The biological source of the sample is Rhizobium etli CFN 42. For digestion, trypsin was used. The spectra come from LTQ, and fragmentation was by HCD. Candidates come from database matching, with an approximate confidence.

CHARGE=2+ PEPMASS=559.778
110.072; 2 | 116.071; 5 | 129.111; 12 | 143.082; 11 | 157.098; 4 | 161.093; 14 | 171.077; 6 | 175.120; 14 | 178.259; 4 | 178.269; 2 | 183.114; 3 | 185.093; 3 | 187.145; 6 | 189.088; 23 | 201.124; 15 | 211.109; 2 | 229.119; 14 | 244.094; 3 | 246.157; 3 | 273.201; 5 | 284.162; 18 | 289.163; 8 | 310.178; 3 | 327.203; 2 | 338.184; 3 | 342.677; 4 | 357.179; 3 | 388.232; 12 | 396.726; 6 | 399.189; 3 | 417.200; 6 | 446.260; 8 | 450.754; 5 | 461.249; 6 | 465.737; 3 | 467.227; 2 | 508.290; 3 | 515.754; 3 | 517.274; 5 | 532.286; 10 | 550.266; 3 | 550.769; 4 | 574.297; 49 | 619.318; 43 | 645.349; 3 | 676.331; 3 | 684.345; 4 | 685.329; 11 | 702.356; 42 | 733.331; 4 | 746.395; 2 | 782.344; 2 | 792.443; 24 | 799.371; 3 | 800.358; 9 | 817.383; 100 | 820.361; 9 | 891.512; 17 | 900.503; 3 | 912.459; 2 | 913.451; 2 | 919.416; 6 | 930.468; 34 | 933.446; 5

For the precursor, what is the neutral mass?
From (m/z − 1.00728) × 2 we get 1117.541 Da.

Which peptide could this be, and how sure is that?
#1 STIDQGEVNR 0.99

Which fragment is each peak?
161.093 a2; 171.077 b2-H2O; 175.120 y1; 189.088 b2; 201.124 internal ID-CO; 229.119 internal ID; 244.094 internal DQ; 284.162 b3-H2O; 289.163 y2; 342.677 y6-H2O²⁺; 357.179 internal IDQ; 388.232 y3; 399.189 b4-H2O; 417.200 b4; 465.737 y8²⁺; 517.274 y4; 550.769 p-H2O²⁺; 574.297 y5; 684.345 y6-H2O; 685.329 y6-NH3; 702.356 y6; 799.371 y7-H2O; 800.358 y7-NH3; 817.383 y7; 912.459 y8-H2O; 930.468 y8

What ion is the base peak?
The ion observed at m/z 817.383 is y7. It represents the last 7 residues (DQGEVNR), charge 1+.

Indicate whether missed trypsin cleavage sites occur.
Missed cleavages: none.